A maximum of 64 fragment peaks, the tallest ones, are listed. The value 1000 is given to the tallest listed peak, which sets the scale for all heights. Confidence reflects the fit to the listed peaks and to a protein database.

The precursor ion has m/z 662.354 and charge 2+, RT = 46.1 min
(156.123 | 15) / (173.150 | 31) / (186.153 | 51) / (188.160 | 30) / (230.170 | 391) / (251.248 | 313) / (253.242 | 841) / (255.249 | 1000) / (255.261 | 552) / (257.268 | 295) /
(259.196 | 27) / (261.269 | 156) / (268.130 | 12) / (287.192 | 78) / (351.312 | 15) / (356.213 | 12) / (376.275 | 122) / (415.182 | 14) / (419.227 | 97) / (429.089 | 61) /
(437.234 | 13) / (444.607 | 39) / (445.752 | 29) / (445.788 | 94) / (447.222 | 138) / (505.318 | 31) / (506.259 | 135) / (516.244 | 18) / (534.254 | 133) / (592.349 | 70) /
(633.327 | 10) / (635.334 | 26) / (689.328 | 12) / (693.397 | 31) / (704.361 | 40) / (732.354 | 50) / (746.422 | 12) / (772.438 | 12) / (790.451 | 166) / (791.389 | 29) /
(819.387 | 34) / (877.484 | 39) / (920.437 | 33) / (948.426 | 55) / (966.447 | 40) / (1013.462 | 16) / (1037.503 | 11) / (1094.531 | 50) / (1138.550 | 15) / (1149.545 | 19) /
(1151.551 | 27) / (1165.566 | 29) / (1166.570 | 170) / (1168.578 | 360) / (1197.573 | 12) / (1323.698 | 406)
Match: (+229.16)-GC(+57.02)SPTSEK(+229.16), 99%
Bonds covered: 7 of 7 | Organism: Cyprinodon variegatus | Peptide ends: one end was not made by the enzyme | Order taken from the database: none
Fragment annotation: 230.170 -> cleaved tag, 259.196 -> a1, 287.192 -> b1, 376.275 -> y1, 419.227 -> a2, 447.222 -> b2, 505.318 -> y2, 506.259 -> a3, 516.244 -> b3-H2O, 534.254 -> b3, 592.349 -> y3, 693.397 -> y4, 704.361 -> a5, 732.354 -> b5, 772.438 -> y5-H2O, 790.451 -> y5, 791.389 -> a6, 819.387 -> b6, 877.484 -> y6, 920.437 -> a7, 948.426 -> b7, 1037.503 -> y7, 1323.698 -> precursor

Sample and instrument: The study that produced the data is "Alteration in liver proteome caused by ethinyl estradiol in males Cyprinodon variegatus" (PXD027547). Sample source (organism): Cyprinodon variegatus. Recorded for this sample: run type: fraction series; material: liver; sex: male; TMT mix: 5 ethinyl estradiol 100 ng/L pools and 5 solvent control (DMSO) pools; time: 7 days exposure. Protein cleavage by trypsin. The spectra were recorded on LTQ Orbitrap Elite.